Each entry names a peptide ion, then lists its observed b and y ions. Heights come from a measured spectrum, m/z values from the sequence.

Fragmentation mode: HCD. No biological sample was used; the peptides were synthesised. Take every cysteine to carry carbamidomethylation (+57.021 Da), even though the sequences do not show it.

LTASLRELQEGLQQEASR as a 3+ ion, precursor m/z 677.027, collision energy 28
175.119 30 y1
215.139 200 b2
262.151 50 y2
333.188 100 y3
359.678 40 y6(2+)
462.231 130 y4
506.793 40 b9(2+)
571.314 40 b10(2+)
590.289 280 y5
599.825 120 b11(2+)
642.393 30 b6
656.367 20 b12(2+)
718.348 380 y6
720.396 10 b13(2+)
771.436 50 b7
772.395 60 y13(2+)
784.426 20 b14(2+)
828.937 90 y14(2+)
831.432 60 y7
872.453 220 y15(2+)
884.520 100 b8
888.453 210 y8
907.971 999 y16(2+)
958.495 380 y17(2+)
1012.579 100 b9
1017.496 140 y9
1141.621 70 b10
1145.555 30 y10
1198.643 120 b11
1311.727 70 b12

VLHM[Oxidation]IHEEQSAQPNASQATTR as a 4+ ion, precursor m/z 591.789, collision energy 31
175.119 120 y1
213.160 40 b2
276.167 80 y2
332.175 60 y6(2+)
350.219 160 b3
374.202 20 b6(2+)
377.214 280 y3
407.529 30 b10(3+)
438.723 40 b7(2+)
448.251 819 y4
473.241 599 y9(2+)
497.254 80 b4
503.245 150 b8(2+)
567.274 509 b9(2+)
567.939 110 b15(3+)
576.310 809 y5
610.338 80 b5
610.790 629 b10(2+)
623.301 70 y17(3+)
646.309 539 b11(2+)
663.342 999 y6
710.338 719 b12(2+)
734.379 659 y7
747.397 80 b6
848.422 310 y8
876.440 70 b7
945.475 609 y9
1005.482 110 b8
1133.541 90 b9
1291.610 40 b11
1419.669 20 b12

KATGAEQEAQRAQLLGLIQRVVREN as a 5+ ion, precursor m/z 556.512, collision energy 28
133.061 20 y1
200.139 30 b2
279.648 40 b6(2+)
301.187 30 b3
343.677 40 b7(2+)
358.208 80 b4
408.198 50 b8(2+)
429.246 310 b5
432.930 30 y11(3+)
450.754 20 y7(2+)
457.232 20 b13(3+)
507.296 60 y8(2+)
558.288 240 b6
563.838 50 y9(2+)
585.797 10 b11(2+)
589.023 70 y15(3+)
592.349 909 y10(2+)
621.315 40 b12(2+)
631.710 450 y16(3+)
648.891 320 y11(2+)
655.389 999 y17(3+)
685.345 200 b13(2+)
686.347 160 b7
698.403 909 y18(3+)
705.433 140 y12(2+)
741.089 270 y19(3+)
741.887 170 b14(2+)
769.462 30 y13(2+)
804.981 10 y14(2+)
815.389 50 b8
826.939 10 b16(2+)

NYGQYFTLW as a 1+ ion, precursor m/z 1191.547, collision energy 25
205.097 91 y1
278.114 373 b2
318.181 192 y2
335.135 131 b3
419.229 81 y3
463.194 747 b4
566.297 202 y4
626.257 999 b5
729.361 252 y5
773.325 686 b6
874.373 686 b7
914.441 91 y7
987.457 939 b8
1077.504 81 y8

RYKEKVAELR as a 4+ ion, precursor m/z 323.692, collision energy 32
144.605 10 y2(2+)
175.119 559 y1
268.829 30 b6(3+)
288.203 999 y2
289.158 70 b4(2+)
294.179 20 y5(2+)
320.172 400 b2
353.206 190 b5(2+)
358.227 20 y6(2+)
402.740 80 b6(2+)
417.246 420 y3
438.259 70 b7(2+)
448.267 150 b3
488.283 500 y4
502.780 20 b8(2+)
577.309 160 b4
587.351 330 y5
705.404 90 b5
715.446 30 y6
844.489 20 y7

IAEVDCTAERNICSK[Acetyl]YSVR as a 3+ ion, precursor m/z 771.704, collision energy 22
185.128 260 b2
314.171 210 b3
413.239 100 b4
524.283 30 y4
528.266 70 b5
630.288 150 b11(2+)
662.843 70 y10(2+)
686.830 120 b12(2+)
694.388 40 y5
727.364 80 y11(2+)
762.883 290 y12(2+)
766.845 30 b13(2+)
781.420 70 y6
813.407 180 y13(2+)
893.422 260 y14(2+)
895.414 30 b15(2+)
941.451 210 y7
950.936 769 y15(2+)
1000.470 619 y16(2+)
1064.991 999 y17(2+)
1100.510 460 y18(2+)

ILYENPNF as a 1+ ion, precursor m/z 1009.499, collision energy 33
166.086 20 y1
227.175 390 b2
280.129 230 y2
377.182 999 y3
390.239 160 b3
491.225 100 y4
519.281 120 b4
633.324 70 b5
730.377 20 b6